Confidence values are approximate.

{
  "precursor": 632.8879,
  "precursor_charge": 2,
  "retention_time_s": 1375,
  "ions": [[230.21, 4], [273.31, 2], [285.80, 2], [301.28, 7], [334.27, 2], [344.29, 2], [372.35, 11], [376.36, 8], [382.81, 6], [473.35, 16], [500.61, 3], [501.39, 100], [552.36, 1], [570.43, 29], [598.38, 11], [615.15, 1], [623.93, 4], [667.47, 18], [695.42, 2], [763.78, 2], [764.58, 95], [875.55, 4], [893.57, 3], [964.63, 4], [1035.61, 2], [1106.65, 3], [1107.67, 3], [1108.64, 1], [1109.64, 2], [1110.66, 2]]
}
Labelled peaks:
376.36 y1
570.43 y3
667.47 y4
764.58 y5
382.81 y5 2+
893.57 y6
964.63 y7
301.28 b1
372.35 b2
501.39 b3
598.38 b4
695.42 b5
875.55 y6-H2O
273.31 a1
344.29 a2
473.35 y2 or a3
623.93 parent-H2O 2+
Suggested sequence: (+229.16)-AAEPPPPK(+229.16), secure
Precursor error: +1.6 ppm; Explained intensity: 92%; Backbone bonds with an ion: 6 of 7; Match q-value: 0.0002; Protein: Cyclin-K (CCNK, O75909); Residues: 347-354; Species: Homo sapiens; Neutral mass: 1263.761 Da

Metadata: The sample material stems from Homo sapiens. Conditions of this sample: run type: fraction series; strain: Jurkat; material: cells; health: T-cell acute lymphoblastic leukemia cell line; time: 4 hours; tmt channels: vehicle (DMSO) x3, ALV1 1 µM, ALV2 1 µM; fraction: 9. Proteolysis: trypsin. Fragment spectra were generated by CID and measured on Orbitrap Fusion Lumos. Fragments were measured at unit resolution, so match them within 0.5 m/z.